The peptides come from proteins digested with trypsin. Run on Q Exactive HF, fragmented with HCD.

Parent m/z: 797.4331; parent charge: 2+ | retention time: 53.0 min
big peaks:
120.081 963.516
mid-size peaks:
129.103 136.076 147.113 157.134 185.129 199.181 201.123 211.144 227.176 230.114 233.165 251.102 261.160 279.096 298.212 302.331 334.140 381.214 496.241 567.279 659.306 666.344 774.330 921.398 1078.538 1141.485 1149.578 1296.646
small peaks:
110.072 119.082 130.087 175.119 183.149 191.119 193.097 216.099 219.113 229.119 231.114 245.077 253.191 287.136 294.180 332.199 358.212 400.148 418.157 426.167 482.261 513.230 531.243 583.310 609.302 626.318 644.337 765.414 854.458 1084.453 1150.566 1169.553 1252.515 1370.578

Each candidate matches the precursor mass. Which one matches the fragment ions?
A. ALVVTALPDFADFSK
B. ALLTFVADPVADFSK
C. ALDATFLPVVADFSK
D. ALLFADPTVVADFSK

ALLFADPTVVADFSK, option D. Counting the matched b and y ions gives 5 for A, 8 for B, 7 for C and 13 for D.

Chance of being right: 0.99
Assigned peaks: imm F = 120.081; y9 = 963.516; b2 = 185.129; internal LL-CO = 199.181; b3 = 298.212; y11 = 1149.578; a2 = 157.134; y3 = 381.214; internal LL = 227.176; y4 = 496.241; y10 = 1078.538; y1-H2O = 129.103; internal LF = 261.160; internal LF-CO = 233.165; y1 = 147.113; y12 = 1296.646; y5 = 567.279; y6 = 666.344; internal TV = 201.123; internal FAD = 334.140; y1-NH3 = 130.087; internal PTVVAD = 583.310; internal FA = 219.113; internal LFA = 332.199; y9++ = 482.261; y7 = 765.414; internal FA-CO = 191.119